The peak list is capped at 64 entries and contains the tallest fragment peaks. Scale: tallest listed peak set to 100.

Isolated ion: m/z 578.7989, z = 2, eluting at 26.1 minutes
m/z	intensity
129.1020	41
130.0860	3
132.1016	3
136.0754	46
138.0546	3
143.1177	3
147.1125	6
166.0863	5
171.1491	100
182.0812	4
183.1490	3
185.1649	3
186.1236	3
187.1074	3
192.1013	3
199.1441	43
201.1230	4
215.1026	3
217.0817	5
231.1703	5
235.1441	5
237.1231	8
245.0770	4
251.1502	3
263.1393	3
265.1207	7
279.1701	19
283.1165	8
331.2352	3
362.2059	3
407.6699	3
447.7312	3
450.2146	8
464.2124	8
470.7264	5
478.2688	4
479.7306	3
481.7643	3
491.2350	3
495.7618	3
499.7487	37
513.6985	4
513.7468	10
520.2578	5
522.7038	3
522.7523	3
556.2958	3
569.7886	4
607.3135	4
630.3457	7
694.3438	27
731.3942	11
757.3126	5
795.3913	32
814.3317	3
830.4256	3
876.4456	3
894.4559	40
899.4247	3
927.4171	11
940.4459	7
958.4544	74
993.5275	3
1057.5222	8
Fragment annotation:
y1 +K	147.11
y3 +AL	331.24
y4 +M[+15.9949]	478.27
y5 +E	607.31
y6 +S	694.34
y7 +T	795.39
y8 +Y	958.45
y8++	479.73
y9 +V	1057.52
b2 +VV	199.14
b3 +Y	362.21
y1-H2O	129.10
y1-NH3	130.09
y6-CH4SO	630.35
y7-CH4SO	731.39
y8-CH4SO	894.46
y8-H2O	940.45
y8-CH4SO++	447.73
y8-H2O++	470.73
y9-CH4SO	993.53
y9-H2O++	520.26
a2	171.15
precursor-H2O++	569.79
int. SE	217.08
int. VY-CO	235.14
int. YT-CO	237.12
int. VY	263.14
int. YT	265.12
immonium Y	136.08
Best match: VVYTSEM[+15.9949]ALK
Estimated confidence: 99%
PTMs: oxidation on M7
Chemical formula: C51H85N11O17S
Theoretical neutral mass: 1155.5846 Da
Error: -1.1 ppm
Share of listed intensity explained: 72%
Bond coverage: 8 of 9
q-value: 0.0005
Source protein: Centromere-associated protein E (CENPE, Q02224)

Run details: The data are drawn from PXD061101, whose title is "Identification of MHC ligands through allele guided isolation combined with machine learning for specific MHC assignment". Source organism: Homo sapiens. Experimental condition: strain: LP-1; material: cell line MHC class I immunopeptides; extract: 35% acetonitrile C18 elution. Sample preparation did not include digestion with a protease. For these measurements the instrument was Q Exactive and fragmentation was done by HCD.